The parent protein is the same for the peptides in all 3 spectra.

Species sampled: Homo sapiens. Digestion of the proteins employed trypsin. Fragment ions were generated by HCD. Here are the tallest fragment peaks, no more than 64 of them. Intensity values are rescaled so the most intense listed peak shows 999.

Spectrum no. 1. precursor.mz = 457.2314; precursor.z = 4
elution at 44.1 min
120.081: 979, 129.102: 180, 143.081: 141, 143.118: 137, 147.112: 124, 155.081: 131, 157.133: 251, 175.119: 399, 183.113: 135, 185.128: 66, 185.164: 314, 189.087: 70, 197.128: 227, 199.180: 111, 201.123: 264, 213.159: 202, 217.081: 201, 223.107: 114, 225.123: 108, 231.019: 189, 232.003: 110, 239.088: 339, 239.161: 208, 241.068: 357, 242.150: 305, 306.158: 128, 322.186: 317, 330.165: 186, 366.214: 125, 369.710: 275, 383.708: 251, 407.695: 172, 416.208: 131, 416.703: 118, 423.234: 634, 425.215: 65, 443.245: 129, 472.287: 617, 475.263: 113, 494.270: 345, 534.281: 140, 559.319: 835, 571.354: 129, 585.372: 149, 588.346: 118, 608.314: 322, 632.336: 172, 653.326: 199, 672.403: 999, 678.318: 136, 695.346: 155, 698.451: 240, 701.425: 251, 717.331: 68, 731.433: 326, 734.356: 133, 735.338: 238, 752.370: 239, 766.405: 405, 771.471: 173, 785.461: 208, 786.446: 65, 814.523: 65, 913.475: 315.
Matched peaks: y1 +R at 175.119 | y2 +F at 322.186 | y3 +T at 423.234 | y4 +A at 494.270 | y5 +N at 608.314 | y6 +S at 695.346 | y7 +G at 752.370 | y8(2+) +P at 425.215 | b7 at 717.331 | y6-NH3 at 678.318 | y7-H2O at 734.356 | y7-NH3 at 735.338 | y8-H2O(2+) at 416.208 | y8-NH3(2+) at 416.703 | b4-CH4SO at 366.214 | b7-CH4SO at 653.326 | b8-CH4SO at 766.405 | b9-CH4SO at 913.475 | F immonium at 120.081
Peptide candidates:
1) KGPM[Oxidation]ETGLFPGSNATFR: good

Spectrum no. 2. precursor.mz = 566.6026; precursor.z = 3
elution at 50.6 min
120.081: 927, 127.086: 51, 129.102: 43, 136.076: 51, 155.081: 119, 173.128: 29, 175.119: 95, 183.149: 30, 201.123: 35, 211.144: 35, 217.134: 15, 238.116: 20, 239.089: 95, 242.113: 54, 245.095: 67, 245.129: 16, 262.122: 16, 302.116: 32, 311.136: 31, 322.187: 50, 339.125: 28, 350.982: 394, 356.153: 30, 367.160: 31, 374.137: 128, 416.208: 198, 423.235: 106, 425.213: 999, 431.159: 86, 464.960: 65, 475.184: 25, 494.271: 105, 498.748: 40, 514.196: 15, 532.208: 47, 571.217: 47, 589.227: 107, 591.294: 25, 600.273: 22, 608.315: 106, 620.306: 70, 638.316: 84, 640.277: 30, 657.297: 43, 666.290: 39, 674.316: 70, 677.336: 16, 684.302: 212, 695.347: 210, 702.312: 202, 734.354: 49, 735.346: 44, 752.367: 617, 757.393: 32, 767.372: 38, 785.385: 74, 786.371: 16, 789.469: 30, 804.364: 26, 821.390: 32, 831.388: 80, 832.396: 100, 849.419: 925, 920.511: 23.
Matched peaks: y1 +R at 175.119 | y2 +F at 322.187 | y3 +T at 423.235 | y4 +A at 494.271 | y5 +N at 608.315 | y6 +S at 695.347 | y7 +G at 752.367 | y8 +P at 849.419 | y8(2+) at 425.213 | y9(2+) +F at 498.748 | b2 +GP at 155.081 | b3 +M[Oxidation] at 302.116 | b4 +E at 431.159 | b5 +T at 532.208 | b6 +G at 589.227 | b7 +L at 702.312 | y6-H2O at 677.336 | y7-H2O at 734.354 | y7-NH3 at 735.346 | y8-NH3 at 832.396 | y8-H2O(2+) at 416.208 | b3-CH4SO at 238.116 | b4-CH4SO at 367.160 | b5-H2O at 514.196 | b6-H2O at 571.217 | b7-CH4SO at 638.316 | b7-H2O at 684.302 | b8-CH4SO at 785.385 | a2 at 127.086 | a7 at 674.316 | internal FP-CO at 217.134 | internal PGS at 242.113 | internal PM[Oxidation] at 245.095 | internal FP at 245.129 | internal PGSN at 356.153 | internal PM[Oxidation]E at 374.137 | internal PM[Oxidation]ET at 475.184 | F immonium at 120.081
Peptide candidates:
1) GPM[Oxidation]ETGLFPGSNATFR: firm

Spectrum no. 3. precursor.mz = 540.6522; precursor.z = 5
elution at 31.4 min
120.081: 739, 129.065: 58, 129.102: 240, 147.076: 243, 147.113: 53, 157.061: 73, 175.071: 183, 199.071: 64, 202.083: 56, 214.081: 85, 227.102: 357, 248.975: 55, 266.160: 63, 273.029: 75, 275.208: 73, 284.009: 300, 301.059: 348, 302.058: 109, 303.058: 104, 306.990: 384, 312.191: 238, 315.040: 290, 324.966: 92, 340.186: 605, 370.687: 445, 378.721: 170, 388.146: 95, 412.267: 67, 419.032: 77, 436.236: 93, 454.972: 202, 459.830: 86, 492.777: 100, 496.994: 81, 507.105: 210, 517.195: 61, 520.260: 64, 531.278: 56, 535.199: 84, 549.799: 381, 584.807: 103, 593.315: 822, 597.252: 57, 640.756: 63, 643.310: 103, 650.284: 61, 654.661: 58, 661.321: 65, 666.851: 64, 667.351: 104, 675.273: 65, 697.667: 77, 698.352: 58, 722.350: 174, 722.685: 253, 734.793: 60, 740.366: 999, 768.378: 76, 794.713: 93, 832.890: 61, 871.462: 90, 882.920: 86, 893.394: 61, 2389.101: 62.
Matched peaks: y1 +K at 147.113 | y2 +K at 275.208 | y3 +H at 412.267 | y6(2+) +SEK at 378.721 | y7 +D at 871.462 | y7(2+) at 436.236 | y8(2+) +L at 492.777 | y9(2+) +N at 549.799 | y10(2+) +S at 593.315 | y11(2+) +F at 666.851 | y15(2+) at 882.920 | y19(3+) at 722.350 | b2 +SS at 175.071 | b6 at 535.199 | y1-H2O at 129.102 | y10-NH3(2+) at 584.807 | b2-H2O at 157.061 | b3-H2O at 214.081 | b5-H2O at 388.146 | b14-H2O(2+) at 675.273 | a2 at 147.076 | F immonium at 120.081 | y11(2+) iso1 at 667.351 | y19(3+) iso1 at 722.685
Peptide candidates:
1) SSGSSEGQSKTESDFSNLDSEKHKK: firm

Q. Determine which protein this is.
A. tRNA N(3)-cytidine methyltransferase METTL8, mitochondrial (METTL8, Q9H825).

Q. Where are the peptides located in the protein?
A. SSGSSEGQSKTESDFSNLDSEKHKK (159-183), KGPMETGLFPGSNATFR (183-199), GPMETGLFPGSNATFR (184-199).

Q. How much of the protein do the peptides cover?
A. The protein has 291 residues and they cover 41 of them (14%).